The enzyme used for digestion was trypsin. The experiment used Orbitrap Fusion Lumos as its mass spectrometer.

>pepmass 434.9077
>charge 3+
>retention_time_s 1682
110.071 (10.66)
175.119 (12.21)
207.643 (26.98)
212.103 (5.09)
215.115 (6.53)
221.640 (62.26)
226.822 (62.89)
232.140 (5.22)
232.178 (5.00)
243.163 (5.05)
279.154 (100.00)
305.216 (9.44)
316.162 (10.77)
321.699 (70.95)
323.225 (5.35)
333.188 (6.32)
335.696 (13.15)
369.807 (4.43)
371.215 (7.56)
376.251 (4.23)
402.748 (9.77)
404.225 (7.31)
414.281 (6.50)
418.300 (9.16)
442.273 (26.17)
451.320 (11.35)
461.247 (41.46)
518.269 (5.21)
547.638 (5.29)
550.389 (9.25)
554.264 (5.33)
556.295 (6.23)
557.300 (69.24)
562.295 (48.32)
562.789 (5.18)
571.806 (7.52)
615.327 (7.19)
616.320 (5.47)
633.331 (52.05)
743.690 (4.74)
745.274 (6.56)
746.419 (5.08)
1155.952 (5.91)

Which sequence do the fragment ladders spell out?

For precursor m/z 434.9077 and charge 3+: neutral mass 1301.701 Da.

Series: y; read from: C-terminus; start: water plus a proton (19.018):
y1 175.119: +156.101 = R
y2 232.140: +57.021 = G
y3 333.188: +101.048 = T
y4 404.225: +71.037 = A
y5 461.247: +57.022 = G
y6 562.295: +101.048 = T
y7 633.331: +71.036 = A
y8 746.419: +113.088 = L/I
Step from the last y ion to MH+: 556.29 = a gap that could be D + H, after taking off the terminal +304.21

Start at 1.007 (a proton) and follow the b series from the N-terminus:
b1 442.273: +441.266 = H with the terminal +304.21
b2 557.300: +115.027 = D

For the matched peptide, (tmtpro)-HDIATGATGR, the calculated mass is 1301.701 Da. These steps cannot tell L from I.

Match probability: 0.99
Peak identities: 175.12 y1, 232.14 y2, 333.19 y3, 404.23 y4, 461.25 y5, 562.30 y6, 633.33 y7, 746.42 y8, 442.27 b1, 221.64 b1++, 557.30 b2, 279.15 b2++, 335.70 b3++, 371.22 b4++, 215.12 y2-NH3, 316.16 y3-NH3, 615.33 y7-H2O, 414.28 a1, 110.07 immonium H, 305.22 tag ion